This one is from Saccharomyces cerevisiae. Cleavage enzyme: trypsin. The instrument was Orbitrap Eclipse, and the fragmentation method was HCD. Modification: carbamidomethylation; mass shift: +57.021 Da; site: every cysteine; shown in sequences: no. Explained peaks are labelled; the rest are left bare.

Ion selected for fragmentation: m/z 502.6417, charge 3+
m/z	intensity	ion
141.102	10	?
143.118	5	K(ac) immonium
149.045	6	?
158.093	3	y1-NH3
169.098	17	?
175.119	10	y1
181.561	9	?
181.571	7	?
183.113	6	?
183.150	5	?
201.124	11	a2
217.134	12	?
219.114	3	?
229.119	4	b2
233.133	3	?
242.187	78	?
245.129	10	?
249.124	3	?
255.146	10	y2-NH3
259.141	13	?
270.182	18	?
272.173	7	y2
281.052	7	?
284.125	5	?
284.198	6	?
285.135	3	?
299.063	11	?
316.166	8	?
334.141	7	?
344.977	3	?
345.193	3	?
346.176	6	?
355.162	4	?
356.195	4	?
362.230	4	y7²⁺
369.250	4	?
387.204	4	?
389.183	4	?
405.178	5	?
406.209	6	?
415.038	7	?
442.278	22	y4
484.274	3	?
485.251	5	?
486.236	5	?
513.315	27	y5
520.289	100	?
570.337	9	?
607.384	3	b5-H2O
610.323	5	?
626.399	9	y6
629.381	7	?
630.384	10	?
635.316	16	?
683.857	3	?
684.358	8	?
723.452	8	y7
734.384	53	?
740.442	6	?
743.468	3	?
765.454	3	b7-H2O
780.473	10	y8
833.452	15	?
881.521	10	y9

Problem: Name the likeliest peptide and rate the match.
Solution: EVILK[+42.0106]TGPLAGLPR (almost certain, 98%)

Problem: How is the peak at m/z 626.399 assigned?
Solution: The peak at m/z 626.399 is y6: the last 6 residues (LAGLPR), charge 1+.

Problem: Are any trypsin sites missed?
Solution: No.